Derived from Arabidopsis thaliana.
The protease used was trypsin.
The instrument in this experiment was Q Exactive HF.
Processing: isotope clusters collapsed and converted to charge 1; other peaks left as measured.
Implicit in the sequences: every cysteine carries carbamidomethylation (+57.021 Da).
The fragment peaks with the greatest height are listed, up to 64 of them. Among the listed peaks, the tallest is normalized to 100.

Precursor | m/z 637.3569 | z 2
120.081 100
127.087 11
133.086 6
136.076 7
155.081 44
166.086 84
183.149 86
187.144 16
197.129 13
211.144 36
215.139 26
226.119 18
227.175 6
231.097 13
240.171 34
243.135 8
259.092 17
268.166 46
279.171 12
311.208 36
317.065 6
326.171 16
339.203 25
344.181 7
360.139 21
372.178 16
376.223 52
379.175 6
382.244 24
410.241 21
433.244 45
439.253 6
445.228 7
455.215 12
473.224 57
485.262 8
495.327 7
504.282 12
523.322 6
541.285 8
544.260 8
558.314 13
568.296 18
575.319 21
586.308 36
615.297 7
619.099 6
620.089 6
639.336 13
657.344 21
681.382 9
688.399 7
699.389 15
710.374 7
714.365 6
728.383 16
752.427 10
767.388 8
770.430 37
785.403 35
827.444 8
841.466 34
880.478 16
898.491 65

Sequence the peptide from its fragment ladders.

For precursor m/z 637.3569 and charge 2+: neutral mass 1272.699 Da.

In the y series, reading runs from the C-terminus and begins at water plus a proton (19.018):
y1 166.086: +147.068 = F
y2 279.171: +113.085 = L/I
y3 376.223: +97.052 = P
y4 433.244: +57.021 = G
y5 504.282: +71.038 = A
y6 575.319: +71.037 = A
y7 688.399: +113.080 = L/I
Going from the last y ion to the whole peptide (MH+): 585.31 = an unread stretch

Reading the b ions from the N-terminus, with a proton (1.007) as the start:
b2 215.139: +214.132 = tentatively L/I + T, order unknown
b3 344.181: +129.042 = E
b4 473.224: +129.043 = E
b5 586.308: +113.084 = L/I
b6 699.389: +113.081 = L/I
b7 770.430: +71.041 = A
b8 841.466: +71.036 = A
b9 898.491: +57.025 = G
Taking water and the last b ion from MH+ leaves 357.20 = an unread stretch

From these steps alone: {214.132}EELLAAGPLF. Each L may be isoleucine.

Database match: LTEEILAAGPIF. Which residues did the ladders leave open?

214.132: LT, 214.132 by calculation
Total: 1272.697 Da calculated, 1272.699 Da from the precursor.

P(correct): 99%
Fragment annotation:
ion	m/z
imm(F)	120.081
int PI-CO	183.149
y1	166.086
b9	898.491
b4	473.224
y3	376.223
int GPI	268.166
y4	433.244
int GP	155.081
b7	770.430
int PI	211.144
b5	586.308
b8	841.466
b2	215.139
int AGPI	339.203
int TEE	360.139
y6	575.319
b5-H2O	568.296
int AGP	226.119
int EE	259.092
b9-H2O	880.478
a2	187.144
b3-H2O	326.171
int EEI	372.178
b6	699.389
a5	558.314
int TE	231.097
b2-H2O	197.129
y5	504.282
y2	279.171
b4-H2O	455.215
int GP-CO	127.087
b6-H2O	681.382
int EEIL	485.262
int EI	243.135
a4	445.228
b3	344.181
y7	688.399
int IL	227.175